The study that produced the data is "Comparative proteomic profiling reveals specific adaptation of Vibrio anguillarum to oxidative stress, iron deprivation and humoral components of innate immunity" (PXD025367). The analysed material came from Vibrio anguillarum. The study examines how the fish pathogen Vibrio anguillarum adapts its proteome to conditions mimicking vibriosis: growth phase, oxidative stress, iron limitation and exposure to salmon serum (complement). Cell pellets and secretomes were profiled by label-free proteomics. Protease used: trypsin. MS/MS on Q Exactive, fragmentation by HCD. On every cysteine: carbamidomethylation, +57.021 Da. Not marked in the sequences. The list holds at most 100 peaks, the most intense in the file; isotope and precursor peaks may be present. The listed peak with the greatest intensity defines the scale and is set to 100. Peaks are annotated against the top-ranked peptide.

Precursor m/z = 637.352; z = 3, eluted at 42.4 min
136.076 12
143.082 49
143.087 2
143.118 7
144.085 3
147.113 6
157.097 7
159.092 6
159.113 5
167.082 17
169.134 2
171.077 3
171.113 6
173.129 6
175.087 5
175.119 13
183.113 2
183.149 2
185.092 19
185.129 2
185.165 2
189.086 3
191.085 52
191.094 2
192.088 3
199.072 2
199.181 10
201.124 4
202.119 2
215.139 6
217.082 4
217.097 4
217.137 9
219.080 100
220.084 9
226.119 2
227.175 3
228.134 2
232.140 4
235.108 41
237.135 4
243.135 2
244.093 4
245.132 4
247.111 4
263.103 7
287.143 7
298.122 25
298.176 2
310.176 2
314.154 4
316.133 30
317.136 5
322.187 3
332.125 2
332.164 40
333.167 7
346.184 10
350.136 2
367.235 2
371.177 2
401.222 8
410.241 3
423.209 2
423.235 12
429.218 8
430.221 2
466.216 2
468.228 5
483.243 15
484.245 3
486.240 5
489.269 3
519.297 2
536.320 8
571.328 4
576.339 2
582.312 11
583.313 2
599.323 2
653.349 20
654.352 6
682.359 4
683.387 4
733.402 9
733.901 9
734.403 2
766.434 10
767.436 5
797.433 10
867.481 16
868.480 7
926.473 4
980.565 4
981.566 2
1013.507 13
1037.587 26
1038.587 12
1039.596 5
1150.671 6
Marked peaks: 175.12 is y1, 232.14 is y2, 346.18 is y3, 483.24 is y4, 582.31 is y5, 653.35 is y6, 766.43 is y7, 867.48 is y8, 980.57 is y9, 1037.59 is y10, 519.30 is y10++, 1150.67 is y11, 733.40 is y14++, 219.08 is b2, 332.16 is b3, 466.22 is y4-NH3, 314.15 is b3-H2O, 191.09 is a2, 143.12 is int. IG-CO, 157.10 is int. PS-CO, 167.08 is int. PS-H2O, 171.11 is int. IG, 185.09 is int. PS, 185.13 is int. IA, 199.18 is int. II-CO, 215.14 is int. LT, 217.14 is int. MI-CO, 227.18 is int. II, 237.14 is int. VH, 245.13 is int. MI, 298.12 is int. PSM-H2O, 298.18 is int. IPS, 316.13 is int. PSM, 429.22 is int. IPSM, 486.24 is int. PSMIG, 599.32 is int. PSMIGL, 192.09 is a2 M+1, 220.08 is b2 M+1, 317.14 is int. PSM M+1, 333.17 is b3 M+1, 430.22 is int. IPSM M+1, 484.25 is y4 M+1, 583.31 is y5 M+1, 654.35 is y6 M+1, 733.90 is y14++ M+1, 734.40 is y14++ M+2, 767.44 is y7 M+1, 868.48 is y8 M+1, 981.57 is y9 M+1, 1038.59 is y10 M+1, 1039.60 is y10 M+2
First choice: SMIIPSMIGLTIAVHNGR - confident
Molecular formula: C83H144N24O23S2 | Theoretical neutral mass: 1909.0278 Da | Share of listed intensity explained: 67% | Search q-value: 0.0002 | From protein: Small ribosomal subunit protein uS19 (rpsS, A0A191W6L9) | Taxon: Vibrio anguillarum | Neutral mass: 1909.034 Da